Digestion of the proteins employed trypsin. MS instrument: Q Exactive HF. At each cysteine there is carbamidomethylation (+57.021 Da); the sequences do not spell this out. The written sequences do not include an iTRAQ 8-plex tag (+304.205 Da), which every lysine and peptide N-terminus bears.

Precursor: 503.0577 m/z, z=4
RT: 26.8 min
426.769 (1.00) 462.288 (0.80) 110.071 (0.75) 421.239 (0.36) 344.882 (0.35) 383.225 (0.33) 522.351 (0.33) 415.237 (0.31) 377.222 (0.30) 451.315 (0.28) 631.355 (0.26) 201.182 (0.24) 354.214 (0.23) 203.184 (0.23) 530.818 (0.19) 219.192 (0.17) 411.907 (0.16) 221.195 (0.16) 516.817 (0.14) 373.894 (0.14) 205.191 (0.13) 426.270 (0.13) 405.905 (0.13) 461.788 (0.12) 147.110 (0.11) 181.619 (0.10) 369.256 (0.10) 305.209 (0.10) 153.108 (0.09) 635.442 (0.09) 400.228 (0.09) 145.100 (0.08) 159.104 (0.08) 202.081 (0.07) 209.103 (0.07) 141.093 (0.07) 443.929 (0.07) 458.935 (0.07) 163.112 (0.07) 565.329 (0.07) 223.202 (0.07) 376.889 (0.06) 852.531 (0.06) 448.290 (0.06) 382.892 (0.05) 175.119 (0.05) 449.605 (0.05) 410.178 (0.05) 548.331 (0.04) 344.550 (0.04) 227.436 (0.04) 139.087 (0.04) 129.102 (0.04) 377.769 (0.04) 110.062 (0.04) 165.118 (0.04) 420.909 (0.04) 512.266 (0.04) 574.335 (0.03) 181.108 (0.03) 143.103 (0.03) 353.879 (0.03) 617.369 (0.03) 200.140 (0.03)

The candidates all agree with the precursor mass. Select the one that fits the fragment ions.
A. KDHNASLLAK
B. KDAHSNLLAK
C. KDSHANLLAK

KDAHSNLLAK, listed as B.

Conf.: firm
Peak labels:
  451.315 y1 +K
  522.351 y2 +A
  635.442 y3 +L
  369.256 b1²⁺ +K
  852.531 b2 +D
  426.769 b2²⁺
  462.288 b3²⁺ +A
  530.818 b4²⁺ +H
  354.214 b4³⁺
  574.335 b5²⁺ +S
  383.225 b5³⁺
  631.355 b6²⁺ +N
  421.239 b6³⁺
  458.935 b7³⁺ +L
  565.329 b5-H2O²⁺
  181.108 internal-AH-CO
  202.081 internal-SN
  209.103 internal-AH
  410.178 internal-AHSN
  110.071 Imm-H
  305.209 cleaved tag